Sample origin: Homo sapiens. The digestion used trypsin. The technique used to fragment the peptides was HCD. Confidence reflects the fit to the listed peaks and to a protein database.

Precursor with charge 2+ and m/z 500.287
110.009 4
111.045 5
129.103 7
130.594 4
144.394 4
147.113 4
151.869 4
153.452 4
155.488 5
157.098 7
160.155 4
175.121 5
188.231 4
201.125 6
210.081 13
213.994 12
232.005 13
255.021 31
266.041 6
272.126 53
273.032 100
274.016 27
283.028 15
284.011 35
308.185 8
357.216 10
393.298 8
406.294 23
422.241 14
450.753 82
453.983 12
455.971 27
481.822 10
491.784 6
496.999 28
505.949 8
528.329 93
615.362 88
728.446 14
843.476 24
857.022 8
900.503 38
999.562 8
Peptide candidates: {"VGDLSPRQK": "99%"}
Molecular formula: C42H74N14O14; Calculated monoisotopic mass: 998.5509 Da; Matched intensity: 51%; Cleavages seen: 6 of 8; Taxon: Homo sapiens
Annotated peaks:
110.009 4 ?
111.045 5 ?
129.103 7 a2
130.594 4 ?
144.394 4 ?
147.113 4 y1
151.869 4 ?
153.452 4 ?
155.488 5 ?
157.098 7 b2
160.155 4 ?
175.121 5 ?
188.231 4 ?
201.125 6 LS internal
210.081 13 ?
213.994 12 ?
232.005 13 ?
255.021 31 ?
266.041 6 ?
272.126 53 b3
273.032 100 ?
274.016 27 ?
283.028 15 ?
284.011 35 ?
308.185 8 y5++
357.216 10 ?
393.298 8 ?
406.294 23 ?
422.241 14 y7++
450.753 82 y8++
453.983 12 ?
455.971 27 ?
481.822 10 ?
491.784 6 ?
496.999 28 ?
505.949 8 ?
528.329 93 y4
615.362 88 y5
728.446 14 y6
843.476 24 y7
857.022 8 ?
900.503 38 y8
999.562 8 parent